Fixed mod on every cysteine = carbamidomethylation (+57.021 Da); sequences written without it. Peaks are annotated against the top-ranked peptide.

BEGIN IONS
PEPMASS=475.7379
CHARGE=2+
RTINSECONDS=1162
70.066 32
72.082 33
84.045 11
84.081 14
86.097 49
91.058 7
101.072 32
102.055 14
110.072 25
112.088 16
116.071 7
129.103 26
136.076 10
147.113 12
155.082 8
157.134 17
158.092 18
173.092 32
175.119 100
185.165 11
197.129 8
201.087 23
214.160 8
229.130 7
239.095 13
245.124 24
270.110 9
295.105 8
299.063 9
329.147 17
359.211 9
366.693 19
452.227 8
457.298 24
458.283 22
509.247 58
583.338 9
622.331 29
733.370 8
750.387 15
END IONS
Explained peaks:
| m/z | ion |
|---|---|
| 175.119 | y1 +R |
| 452.227 | y4 +GGY |
| 509.247 | y5 +G |
| 622.331 | y6 +L |
| 750.387 | y7 +Q |
| 201.087 | b2 +AE |
| 329.147 | b3 +Q |
| 158.092 | y1-NH3 |
| 733.370 | y7-NH3 |
| 173.092 | a2 |
| 84.045 | E-H2O immonium |
| 86.097 | L/I immonium |
| 101.072 | Q immonium |
| 102.055 | E immonium |
| 112.088 | R-NH3 immonium |
| 136.076 | Y immonium |
Interpretation: AEQLGGGYR
Confidence in the match: 99%
Other possibilities: none
Modified residues: none
Precursor error: -0.5 ppm
Share of listed intensity explained: 55%
Bond coverage: 5 of 8
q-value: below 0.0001
Protein match: Glycosyl transferase (FRAAL4552, Q0RH39)
Measured neutral mass: 949.461 Da
Stretches of unproven order: A1-E2, G6-Y8

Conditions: Origin (species): Frankia alni ACN14a. Recorded for this sample: strain: ACN14a. Digestion: trypsin. The data come from Q Exactive.